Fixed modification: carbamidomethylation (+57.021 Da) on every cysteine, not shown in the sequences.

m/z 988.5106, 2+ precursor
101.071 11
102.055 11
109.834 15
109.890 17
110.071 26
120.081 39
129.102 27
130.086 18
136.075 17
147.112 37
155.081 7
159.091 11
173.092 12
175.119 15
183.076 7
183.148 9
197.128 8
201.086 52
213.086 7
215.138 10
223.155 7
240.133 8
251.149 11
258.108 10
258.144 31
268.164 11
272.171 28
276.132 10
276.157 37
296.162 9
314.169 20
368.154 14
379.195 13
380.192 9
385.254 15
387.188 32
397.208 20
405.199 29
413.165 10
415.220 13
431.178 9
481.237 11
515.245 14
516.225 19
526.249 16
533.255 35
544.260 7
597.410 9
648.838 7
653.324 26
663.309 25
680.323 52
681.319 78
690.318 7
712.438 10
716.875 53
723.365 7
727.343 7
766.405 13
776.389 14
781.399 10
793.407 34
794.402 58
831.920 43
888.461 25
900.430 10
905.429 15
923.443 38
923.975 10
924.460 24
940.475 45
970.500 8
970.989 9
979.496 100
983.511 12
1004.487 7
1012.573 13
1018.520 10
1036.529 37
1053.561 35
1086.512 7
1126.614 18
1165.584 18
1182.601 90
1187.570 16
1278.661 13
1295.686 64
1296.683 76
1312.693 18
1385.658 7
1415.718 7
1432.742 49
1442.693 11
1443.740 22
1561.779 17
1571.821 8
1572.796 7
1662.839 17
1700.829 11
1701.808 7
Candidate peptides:
1. EAITEHIELFLFQEEK, 90%
Mods: none
Molecular formula: C91H138N20O29
Error: +6.5 ppm
Backbone bonds with an ion: 15 of 15
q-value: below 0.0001
Measured neutral mass: 1975.007 Da
Fragment assignments:
immonium Q	101.071
a1	102.055
immonium H	110.071
immonium F	120.081
y1-H2O	129.102
y1-NH3	130.086
y1	147.112
a2	173.092
b2-H2O	183.076
int IT-H2O	197.128
b2	201.086
int IT	215.138
int HI-CO	223.155
int HI	251.149
int QE	258.108
y2-H2O	258.144
int FQ	276.132
y2	276.157
b3-H2O	296.162
b3	314.169
int TEH	368.154
int EHI	380.192
y3-H2O	387.188
b4-H2O	397.208
y3	405.199
b4	415.220
int ITEH	481.237
y4-H2O	515.245
y4-NH3	516.225
b5-H2O	526.249
y4	533.255
b5	544.260
b11++	648.838
a6	653.324
b6-H2O	663.309
y5	680.323
b6	681.319
y11++	716.875
a7	766.405
b7-H2O	776.389
y12++	781.399
y6	793.407
b7	794.402
y13++	831.920
y14++	888.461
b8-H2O	905.429
b8	923.443
y15++	923.975
y7	940.475
p-H2O++	979.496
b9-H2O	1018.520
b9	1036.529
y8	1053.561
b10-H2O	1165.584
y9	1182.601
b11-H2O	1278.661
y10	1295.686
b11	1296.683
y11-NH3	1415.718
y11	1432.742
b12	1443.740
y12	1561.779
y13	1662.839
Likely also present: DSTMVRPLGETPTGPIWNSNVDLVIPR (3+), giving y1 175.119, y2 272.171, y3 385.254, y5 597.410, b6 690.318, y6 712.438, y9 1012.573, y10 1126.614, b11 1187.570, y11 1312.693, b14 1442.693

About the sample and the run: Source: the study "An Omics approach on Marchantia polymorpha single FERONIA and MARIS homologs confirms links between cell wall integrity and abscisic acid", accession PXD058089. The sample under study is from Marchantia polymorpha. The sample: run type: fraction series; material: thallus with rhizoids; pooled conditions: Tak-1, Tak-2, Mpfer-1, Mpmri-1; extract: strong cation exchange fractionation; fraction: SCX fraction 8. enzyme=trypsin. Instrument: Q Exactive Plus, HCD.